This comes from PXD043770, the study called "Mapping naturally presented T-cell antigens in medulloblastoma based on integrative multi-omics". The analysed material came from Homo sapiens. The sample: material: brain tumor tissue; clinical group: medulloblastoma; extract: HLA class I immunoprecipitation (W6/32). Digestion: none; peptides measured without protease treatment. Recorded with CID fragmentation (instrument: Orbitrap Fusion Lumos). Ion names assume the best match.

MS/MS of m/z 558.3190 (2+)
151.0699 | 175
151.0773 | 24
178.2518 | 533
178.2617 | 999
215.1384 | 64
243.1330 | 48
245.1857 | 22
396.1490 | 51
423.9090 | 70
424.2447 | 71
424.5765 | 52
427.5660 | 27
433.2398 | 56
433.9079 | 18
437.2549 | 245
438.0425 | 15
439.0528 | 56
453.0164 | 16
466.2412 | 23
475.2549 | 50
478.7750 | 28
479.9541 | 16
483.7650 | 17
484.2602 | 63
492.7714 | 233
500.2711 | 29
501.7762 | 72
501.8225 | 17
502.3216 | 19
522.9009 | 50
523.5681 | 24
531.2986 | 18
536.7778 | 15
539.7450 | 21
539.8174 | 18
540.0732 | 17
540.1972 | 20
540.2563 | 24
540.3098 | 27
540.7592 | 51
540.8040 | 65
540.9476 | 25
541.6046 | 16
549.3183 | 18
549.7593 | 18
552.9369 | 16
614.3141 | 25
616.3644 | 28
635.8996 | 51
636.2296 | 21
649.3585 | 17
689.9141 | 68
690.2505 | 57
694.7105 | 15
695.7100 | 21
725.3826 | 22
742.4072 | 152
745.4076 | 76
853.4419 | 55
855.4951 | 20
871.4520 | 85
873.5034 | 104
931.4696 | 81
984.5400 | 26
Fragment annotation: y7++ = 437.2549, b8++ = 492.7714, b6 = 742.4072, y7 = 873.5034, b7 = 871.4520, y6 = 745.4076, y8++ = 501.7762, a2 = 215.1384, b8-NH3++ = 484.2602, b7-H2O = 853.4419, b2 = 243.1330, b4 = 500.2711, y5 = 616.3644, b8 = 984.5400, b5 = 614.3141, b6-NH3 = 725.3826, y2 = 245.1857, y7-H2O = 855.4951, y4 = 502.3216, prec-H2O++ = 549.3183, b8-H2O++ = 483.7650
Candidate: LEKENKELL, 0.99
Mods: none; Elemental formula: C49H86N12O17; Monoisotopic mass: 1114.6234 Da; Precursor mass error: +0.1 ppm; Protein: Nestin (NES, P48681)